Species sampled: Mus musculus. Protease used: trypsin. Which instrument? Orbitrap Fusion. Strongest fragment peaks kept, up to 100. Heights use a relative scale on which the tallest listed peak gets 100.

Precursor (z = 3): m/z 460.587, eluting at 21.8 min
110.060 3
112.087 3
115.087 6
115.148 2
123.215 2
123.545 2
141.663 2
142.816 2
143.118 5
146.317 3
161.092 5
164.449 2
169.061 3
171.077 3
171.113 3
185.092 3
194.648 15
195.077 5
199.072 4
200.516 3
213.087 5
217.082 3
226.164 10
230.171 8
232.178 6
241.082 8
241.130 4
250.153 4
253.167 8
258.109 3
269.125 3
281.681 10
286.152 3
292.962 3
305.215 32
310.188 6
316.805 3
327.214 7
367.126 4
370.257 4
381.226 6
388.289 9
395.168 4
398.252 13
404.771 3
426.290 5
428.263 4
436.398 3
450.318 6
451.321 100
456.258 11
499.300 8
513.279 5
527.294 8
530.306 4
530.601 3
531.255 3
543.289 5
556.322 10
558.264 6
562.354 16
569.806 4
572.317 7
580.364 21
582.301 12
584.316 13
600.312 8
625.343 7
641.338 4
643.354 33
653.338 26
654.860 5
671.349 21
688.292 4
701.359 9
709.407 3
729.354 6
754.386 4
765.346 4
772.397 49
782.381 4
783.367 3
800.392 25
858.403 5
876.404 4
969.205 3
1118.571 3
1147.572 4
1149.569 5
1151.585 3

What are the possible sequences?
1. AGLREGSEEK[TMTpro]: 0.99

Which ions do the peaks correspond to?
112.087: immonium R-NH3
226.164: y1++
281.681: y2-H2O++
305.215: whole tag
327.214: internal-GLR
370.257: a4
381.226: b4-NH3
398.252: b4
451.321: y1
456.258: internal-GLRE
499.300: a5
527.294: b5
556.322: a6
562.354: y2-H2O
569.806: y7++
580.364: y2
584.316: b6
643.354: a7
653.338: b7-H2O
654.860: y9++
671.349: b7
709.407: y3
772.397: a8
782.381: b8-H2O
783.367: b8-NH3
800.392: b8